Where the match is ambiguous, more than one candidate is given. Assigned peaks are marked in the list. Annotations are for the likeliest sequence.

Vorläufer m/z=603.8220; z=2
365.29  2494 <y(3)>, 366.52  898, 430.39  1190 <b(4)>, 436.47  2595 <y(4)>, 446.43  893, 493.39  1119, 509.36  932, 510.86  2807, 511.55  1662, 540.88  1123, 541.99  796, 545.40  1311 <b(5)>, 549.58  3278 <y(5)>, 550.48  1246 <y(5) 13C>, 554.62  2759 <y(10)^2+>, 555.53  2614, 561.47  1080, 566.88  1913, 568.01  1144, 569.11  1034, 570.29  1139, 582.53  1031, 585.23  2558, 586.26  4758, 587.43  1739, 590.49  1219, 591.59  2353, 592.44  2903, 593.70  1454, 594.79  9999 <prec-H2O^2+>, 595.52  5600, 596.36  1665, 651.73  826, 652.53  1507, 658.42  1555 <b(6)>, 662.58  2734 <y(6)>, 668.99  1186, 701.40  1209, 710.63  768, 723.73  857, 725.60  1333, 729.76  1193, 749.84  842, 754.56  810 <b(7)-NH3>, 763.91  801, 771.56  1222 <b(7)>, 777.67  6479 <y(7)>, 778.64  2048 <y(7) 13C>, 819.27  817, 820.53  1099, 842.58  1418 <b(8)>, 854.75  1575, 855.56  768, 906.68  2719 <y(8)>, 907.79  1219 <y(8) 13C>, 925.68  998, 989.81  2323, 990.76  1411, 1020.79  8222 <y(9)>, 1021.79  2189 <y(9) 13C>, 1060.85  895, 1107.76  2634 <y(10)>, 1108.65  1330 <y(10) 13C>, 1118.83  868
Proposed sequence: VSNEDILAFAK - 0.99
Modifications: none | Molecular formula: C54H87N13O18 | Theoretical neutral mass: 1205.6292 Da | Precursor mass error: +0.2 ppm | Share of listed intensity explained: 47% | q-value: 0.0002 | Observed mass: 1205.629 Da | Residues whose order the peaks leave open: F9-K11

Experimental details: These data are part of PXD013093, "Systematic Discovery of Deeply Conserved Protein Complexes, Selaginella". Sample organism: Selaginella moellendorffii. Co-fractionation mass spectrometry of a native protein extract from the spike moss Selaginella moellendorffii to discover conserved protein complexes. One extract from green tissue was separated by size exclusion chromatography and by a triple-column ion exchange series, and each fraction was analysed by LC-MS/MS. Sample details: run type: fraction series; material: green tissue; extract: native protein extract, size exclusion chromatography; fraction: SEC fraction 12. The protein sample was treated with trypsin for digestion. Measurements were performed with Orbitrap Fusion Lumos as the instrument. Fragment tolerance: 0.5 m/z.